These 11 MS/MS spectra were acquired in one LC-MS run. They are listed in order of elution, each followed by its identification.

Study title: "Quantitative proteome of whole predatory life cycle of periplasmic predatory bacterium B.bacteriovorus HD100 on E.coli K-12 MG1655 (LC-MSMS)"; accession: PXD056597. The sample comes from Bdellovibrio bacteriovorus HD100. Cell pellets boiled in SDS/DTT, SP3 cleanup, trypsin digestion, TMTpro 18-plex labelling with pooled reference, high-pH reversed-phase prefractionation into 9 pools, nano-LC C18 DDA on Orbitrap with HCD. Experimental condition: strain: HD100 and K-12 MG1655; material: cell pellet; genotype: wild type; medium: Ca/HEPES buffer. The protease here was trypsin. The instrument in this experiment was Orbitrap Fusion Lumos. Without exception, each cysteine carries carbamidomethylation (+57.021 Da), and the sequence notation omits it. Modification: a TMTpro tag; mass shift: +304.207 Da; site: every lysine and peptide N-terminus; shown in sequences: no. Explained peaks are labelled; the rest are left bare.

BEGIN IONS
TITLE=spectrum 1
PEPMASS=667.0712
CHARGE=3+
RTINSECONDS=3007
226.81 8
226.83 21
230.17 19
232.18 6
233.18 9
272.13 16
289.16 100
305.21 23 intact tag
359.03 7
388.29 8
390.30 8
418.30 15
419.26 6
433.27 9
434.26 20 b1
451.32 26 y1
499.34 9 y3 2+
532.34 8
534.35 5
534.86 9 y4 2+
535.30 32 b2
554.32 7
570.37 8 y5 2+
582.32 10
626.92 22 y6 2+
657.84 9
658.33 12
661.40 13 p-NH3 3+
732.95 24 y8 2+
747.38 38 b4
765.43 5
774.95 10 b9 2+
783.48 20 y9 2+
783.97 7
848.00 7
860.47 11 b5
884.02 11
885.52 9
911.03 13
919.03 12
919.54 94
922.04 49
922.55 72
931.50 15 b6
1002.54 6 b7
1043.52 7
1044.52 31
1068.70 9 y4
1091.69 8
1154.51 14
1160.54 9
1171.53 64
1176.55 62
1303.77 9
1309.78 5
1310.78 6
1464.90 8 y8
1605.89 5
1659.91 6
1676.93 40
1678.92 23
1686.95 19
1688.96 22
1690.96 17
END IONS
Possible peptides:
1. ETPDLAANKK	secure
Explained intensity: 25%
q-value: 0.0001
Protein: SCO1/SenC family protein (Bd0285, Q6MR16)
Protein positions: 135-144
Organism: Bdellovibrio bacteriovorus

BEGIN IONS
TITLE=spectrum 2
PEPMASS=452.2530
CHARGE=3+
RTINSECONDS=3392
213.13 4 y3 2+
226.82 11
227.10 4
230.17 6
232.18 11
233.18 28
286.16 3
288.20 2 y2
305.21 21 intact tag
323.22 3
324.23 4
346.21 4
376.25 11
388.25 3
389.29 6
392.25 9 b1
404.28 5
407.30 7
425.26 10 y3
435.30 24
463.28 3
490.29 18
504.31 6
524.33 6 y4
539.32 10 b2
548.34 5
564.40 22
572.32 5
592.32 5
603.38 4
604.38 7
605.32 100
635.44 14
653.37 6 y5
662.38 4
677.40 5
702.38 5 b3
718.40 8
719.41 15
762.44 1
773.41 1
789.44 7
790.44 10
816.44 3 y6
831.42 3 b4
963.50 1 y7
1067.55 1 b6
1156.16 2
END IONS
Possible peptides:
1. SFYEVHIR	probable
Explained intensity: 18%
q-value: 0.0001
Protein: Uncharacterized protein (Bd2682, Q6MJT6)
Protein positions: 106-113
Organism: Bdellovibrio bacteriovorus

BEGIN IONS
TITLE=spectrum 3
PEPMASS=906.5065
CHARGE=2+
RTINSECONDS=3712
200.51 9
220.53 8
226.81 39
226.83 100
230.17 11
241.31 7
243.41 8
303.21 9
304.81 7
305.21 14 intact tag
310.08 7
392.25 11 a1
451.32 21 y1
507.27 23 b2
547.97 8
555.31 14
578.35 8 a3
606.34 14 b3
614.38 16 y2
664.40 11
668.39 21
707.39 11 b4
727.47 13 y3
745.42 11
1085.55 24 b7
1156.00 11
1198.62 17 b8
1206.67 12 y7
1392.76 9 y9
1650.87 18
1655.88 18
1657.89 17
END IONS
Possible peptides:
1. DSVTSYQIYK	secure
Explained intensity: 37%
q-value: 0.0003
Protein: IPT/TIG domain-containing protein (Bd2639, Q6MJX7)
Protein positions: 401-410
Organism: Bdellovibrio bacteriovorus

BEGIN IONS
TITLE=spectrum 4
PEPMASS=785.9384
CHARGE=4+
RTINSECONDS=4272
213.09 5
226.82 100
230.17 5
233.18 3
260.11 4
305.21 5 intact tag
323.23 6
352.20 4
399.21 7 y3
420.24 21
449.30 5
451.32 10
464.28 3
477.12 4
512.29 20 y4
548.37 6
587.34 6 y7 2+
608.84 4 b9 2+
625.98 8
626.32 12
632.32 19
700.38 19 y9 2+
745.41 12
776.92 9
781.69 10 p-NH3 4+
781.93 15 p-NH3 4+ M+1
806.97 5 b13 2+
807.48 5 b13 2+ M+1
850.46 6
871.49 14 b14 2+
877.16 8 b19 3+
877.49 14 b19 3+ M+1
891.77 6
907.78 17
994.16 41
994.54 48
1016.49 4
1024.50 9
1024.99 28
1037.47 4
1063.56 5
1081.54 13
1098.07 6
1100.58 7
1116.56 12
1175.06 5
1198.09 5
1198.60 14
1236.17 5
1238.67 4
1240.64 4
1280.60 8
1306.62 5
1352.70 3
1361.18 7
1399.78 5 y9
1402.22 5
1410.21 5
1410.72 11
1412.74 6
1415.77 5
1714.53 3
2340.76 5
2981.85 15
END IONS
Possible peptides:
1. GGNIRDGIELLGLEPENKDIHSR	probable
Explained intensity: 19%
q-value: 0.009
Protein: Secreted protein (Bd3572, Q6MHH2)
Protein positions: 292-314
Organism: Bdellovibrio bacteriovorus

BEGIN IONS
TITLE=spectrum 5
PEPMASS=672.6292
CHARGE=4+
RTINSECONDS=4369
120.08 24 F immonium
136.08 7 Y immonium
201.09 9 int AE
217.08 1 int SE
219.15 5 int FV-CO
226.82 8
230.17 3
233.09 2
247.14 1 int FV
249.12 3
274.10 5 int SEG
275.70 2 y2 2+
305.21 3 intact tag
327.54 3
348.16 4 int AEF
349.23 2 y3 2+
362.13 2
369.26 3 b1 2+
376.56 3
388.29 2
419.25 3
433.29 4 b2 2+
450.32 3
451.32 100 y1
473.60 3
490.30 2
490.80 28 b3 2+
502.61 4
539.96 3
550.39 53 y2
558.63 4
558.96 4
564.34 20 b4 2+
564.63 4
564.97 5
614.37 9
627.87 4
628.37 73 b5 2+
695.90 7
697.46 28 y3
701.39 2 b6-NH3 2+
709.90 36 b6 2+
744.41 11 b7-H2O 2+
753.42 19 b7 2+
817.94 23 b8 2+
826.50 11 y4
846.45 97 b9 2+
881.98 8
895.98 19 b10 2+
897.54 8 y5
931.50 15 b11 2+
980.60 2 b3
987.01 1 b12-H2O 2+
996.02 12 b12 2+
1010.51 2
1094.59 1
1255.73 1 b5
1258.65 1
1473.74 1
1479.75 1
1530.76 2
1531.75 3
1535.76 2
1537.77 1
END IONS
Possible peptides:
1. KQDFQYSEGVAEFVK	secure
Explained intensity: 86%
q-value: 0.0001
Protein: DNA gyrase subunit B (gyrB, Q6MRR8)
Protein positions: 217-231
Organism: Bdellovibrio bacteriovorus

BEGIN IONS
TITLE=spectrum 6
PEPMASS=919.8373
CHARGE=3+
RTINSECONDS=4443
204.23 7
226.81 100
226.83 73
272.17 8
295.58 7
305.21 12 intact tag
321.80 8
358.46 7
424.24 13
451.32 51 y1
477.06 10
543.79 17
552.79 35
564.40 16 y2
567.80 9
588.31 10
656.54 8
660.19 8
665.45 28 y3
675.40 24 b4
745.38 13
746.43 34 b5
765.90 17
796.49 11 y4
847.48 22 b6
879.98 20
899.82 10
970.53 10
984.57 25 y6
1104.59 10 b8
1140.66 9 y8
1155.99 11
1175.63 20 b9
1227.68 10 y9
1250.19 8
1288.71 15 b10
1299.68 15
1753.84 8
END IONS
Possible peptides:
1. AEGLATQEALNQSGVSTMTLK	secure
Explained intensity: 40%
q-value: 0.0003
Protein: Glucose-6-phosphate isomerase (pgi, Q6MPU9)
Protein positions: 337-357
Organism: Bdellovibrio bacteriovorus

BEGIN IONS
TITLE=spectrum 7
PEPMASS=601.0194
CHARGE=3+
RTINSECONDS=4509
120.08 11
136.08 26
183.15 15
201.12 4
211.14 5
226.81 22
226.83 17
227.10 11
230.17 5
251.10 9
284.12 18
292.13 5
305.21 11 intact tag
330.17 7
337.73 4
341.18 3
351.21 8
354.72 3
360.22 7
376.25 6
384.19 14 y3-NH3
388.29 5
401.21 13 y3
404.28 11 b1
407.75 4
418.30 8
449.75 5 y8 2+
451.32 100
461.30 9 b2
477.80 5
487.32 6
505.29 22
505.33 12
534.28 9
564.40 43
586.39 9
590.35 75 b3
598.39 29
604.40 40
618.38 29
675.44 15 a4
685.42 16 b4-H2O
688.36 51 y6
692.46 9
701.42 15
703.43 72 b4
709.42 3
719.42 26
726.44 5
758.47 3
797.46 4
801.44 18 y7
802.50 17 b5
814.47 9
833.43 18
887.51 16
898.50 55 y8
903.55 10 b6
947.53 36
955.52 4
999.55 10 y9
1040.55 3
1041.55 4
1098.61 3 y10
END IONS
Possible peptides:
1. VGEIVTPISSIPER	secure
Explained intensity: 38%
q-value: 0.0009
Protein: Mg2+ and Co2+ transporter (corB, Q6MP82)
Protein positions: 260-273
Organism: Bdellovibrio bacteriovorus
Further peaks fit a co-eluting peptide: AEITLDYQLK (3+), giving y1 at 451.32, b2 at 505.29, y2 at 564.40, b3 at 618.38, y3 at 692.46, b4 at 719.42, b6 at 947.53

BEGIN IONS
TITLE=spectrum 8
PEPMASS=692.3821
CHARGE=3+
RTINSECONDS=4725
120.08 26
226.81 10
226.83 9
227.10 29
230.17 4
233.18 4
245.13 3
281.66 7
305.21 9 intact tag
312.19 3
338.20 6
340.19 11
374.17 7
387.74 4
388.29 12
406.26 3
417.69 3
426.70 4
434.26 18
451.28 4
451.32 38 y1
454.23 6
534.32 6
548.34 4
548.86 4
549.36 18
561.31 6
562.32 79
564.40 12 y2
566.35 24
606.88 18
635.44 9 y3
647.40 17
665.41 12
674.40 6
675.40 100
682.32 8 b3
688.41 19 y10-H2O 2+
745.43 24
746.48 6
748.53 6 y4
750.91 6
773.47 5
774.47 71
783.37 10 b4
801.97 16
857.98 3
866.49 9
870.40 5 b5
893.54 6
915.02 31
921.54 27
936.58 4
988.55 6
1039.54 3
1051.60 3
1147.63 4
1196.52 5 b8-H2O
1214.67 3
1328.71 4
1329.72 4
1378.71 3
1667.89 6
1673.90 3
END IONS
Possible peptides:
1. DMMTSQESIIALK	probable
Explained intensity: 15%
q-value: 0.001
Protein: Putative UVB-resistance protein (Bd2486, Q6MKB8)
Protein positions: 681-693
Organism: Bdellovibrio bacteriovorus

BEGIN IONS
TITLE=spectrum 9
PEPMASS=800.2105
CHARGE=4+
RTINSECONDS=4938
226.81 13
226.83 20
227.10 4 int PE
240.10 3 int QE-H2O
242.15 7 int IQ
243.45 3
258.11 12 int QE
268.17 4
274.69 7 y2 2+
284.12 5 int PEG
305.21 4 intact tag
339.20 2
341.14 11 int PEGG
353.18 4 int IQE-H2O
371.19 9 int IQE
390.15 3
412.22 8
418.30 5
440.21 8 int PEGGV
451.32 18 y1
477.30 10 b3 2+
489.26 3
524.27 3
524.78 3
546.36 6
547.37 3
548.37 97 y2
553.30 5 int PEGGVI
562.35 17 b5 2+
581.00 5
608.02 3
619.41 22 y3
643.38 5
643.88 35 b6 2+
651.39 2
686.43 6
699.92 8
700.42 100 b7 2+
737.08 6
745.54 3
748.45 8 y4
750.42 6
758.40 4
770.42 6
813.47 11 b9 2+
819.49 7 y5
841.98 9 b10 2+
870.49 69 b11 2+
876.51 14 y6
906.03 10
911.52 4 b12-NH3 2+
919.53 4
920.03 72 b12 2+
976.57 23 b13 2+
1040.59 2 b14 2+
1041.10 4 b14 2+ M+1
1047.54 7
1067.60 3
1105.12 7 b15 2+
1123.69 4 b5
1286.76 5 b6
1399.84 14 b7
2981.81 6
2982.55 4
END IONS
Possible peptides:
1. TKDGIYLPEGGVIQEIGAEAPK	secure
Explained intensity: 79%
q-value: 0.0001
Protein: Copper-containing nitrite reductase (Bd2608, Q6MK08)
Protein positions: 333-354
Organism: Bdellovibrio bacteriovorus

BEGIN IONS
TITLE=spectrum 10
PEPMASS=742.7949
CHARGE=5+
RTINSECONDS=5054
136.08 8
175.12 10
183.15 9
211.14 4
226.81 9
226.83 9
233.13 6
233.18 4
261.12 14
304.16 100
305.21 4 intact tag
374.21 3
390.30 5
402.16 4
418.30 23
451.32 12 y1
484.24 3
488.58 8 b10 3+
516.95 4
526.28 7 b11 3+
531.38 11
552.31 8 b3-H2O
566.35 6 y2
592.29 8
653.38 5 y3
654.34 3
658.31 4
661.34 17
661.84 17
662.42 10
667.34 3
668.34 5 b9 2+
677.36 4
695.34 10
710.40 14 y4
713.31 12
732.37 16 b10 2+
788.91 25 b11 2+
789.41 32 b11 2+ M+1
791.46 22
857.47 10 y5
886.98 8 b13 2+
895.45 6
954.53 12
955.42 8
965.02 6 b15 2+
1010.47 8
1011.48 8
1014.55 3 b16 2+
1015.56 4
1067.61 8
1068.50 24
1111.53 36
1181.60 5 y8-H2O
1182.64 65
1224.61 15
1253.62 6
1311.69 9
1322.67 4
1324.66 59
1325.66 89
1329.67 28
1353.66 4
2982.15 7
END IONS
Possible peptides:
1. GAHALWEEHQIPVVGVPGTIDNDIFGSDK	probable
Explained intensity: 19%
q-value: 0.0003
Protein: ATP-dependent 6-phosphofructokinase (pfkA, Q6MI00)
Protein positions: 115-143
Organism: Bdellovibrio bacteriovorus
Further peaks fit a co-eluting peptide: IIMEYLDER (2+), giving y1 at 175.12, y2 at 304.16, b2 at 531.38, b3 at 662.42, b4 at 791.46, b5 at 954.53, y7 at 955.42, b6 at 1067.61, y8 at 1068.50, b7 at 1182.64, b8 at 1311.69

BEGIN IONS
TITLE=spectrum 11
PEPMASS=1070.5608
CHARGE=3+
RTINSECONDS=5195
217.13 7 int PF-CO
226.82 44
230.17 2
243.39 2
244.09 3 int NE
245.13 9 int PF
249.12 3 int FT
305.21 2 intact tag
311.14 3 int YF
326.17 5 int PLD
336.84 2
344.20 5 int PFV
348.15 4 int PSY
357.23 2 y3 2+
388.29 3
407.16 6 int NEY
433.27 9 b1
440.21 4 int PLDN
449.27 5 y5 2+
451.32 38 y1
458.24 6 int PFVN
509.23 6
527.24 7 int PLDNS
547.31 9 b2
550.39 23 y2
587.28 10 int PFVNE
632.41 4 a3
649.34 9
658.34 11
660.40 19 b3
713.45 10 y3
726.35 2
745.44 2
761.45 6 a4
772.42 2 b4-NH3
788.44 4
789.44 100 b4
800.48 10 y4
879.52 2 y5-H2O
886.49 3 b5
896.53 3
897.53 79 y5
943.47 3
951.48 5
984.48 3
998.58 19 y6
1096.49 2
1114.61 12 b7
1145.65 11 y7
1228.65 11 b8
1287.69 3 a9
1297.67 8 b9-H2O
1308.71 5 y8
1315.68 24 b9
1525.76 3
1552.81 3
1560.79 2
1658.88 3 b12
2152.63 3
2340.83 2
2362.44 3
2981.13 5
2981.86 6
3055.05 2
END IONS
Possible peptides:
1. QNLEPLDNSPFVNEYFTPSYVK	secure
Explained intensity: 78%
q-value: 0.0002
Protein: L-lysine 6-monooxygenase (Bd1573, Q6MMQ3)
Protein positions: 220-241
Organism: Bdellovibrio bacteriovorus